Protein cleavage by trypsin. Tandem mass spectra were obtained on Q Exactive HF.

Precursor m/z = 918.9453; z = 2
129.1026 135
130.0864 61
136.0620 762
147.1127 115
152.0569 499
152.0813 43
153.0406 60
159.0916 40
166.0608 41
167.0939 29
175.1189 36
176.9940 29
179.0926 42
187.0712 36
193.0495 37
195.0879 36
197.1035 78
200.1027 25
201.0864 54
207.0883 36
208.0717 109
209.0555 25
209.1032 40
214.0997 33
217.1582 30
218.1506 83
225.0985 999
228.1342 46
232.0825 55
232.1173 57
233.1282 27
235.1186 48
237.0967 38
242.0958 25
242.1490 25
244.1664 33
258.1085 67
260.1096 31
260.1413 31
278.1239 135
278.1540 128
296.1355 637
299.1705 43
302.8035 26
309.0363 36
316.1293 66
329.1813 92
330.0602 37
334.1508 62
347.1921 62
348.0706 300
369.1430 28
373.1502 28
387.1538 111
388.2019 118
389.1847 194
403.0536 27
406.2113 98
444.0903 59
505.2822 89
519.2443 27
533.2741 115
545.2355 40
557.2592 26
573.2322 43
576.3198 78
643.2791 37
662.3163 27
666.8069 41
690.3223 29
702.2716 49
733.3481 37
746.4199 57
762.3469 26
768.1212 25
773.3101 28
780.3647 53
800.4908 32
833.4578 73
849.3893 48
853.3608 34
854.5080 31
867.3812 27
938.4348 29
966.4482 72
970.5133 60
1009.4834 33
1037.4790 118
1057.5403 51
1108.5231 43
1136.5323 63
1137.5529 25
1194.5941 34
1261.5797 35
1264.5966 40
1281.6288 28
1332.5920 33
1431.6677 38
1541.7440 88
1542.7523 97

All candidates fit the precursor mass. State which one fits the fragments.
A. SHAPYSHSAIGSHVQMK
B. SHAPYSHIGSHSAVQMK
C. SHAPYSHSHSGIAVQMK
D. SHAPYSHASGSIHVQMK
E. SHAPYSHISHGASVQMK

C

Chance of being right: 0.99
Labelled peaks: 129.1026 (y1-H2O) | 130.0864 (y1-NH3) | 147.1127 (y1) | 197.1035 (a2) | 207.0883 (b2-H2O) | 209.1032 (int(HA)) | 225.0985 (b2) | 228.1342 (int(VQ)) | 242.1490 (int(GIA)) | 260.1413 (y2-H2O) | 278.1239 (b3-H2O) | 278.1540 (y2) | 296.1355 (b3) | 299.1705 (int(AVQ)) | 329.1813 (int(SGIA)) | 388.2019 (y3-H2O) | 389.1847 (y3-NH3) | 406.2113 (y3) | 505.2822 (y4) | 576.3198 (y5) | 643.2791 (b6) | 666.8069 (b13²⁺) | 746.4199 (y7) | 762.3469 (b7-H2O) | 780.3647 (b15²⁺) | 833.4578 (y8) | 867.3812 (b8) | 970.5133 (y9) | 1057.5403 (y10) | 1194.5941 (y11) | 1261.5797 (b12) | 1264.5966 (y12-NH3) | 1281.6288 (y12) | 1332.5920 (b13) | 1431.6677 (b14) | 1541.7440 (y14) | 1542.7523 (y14+i)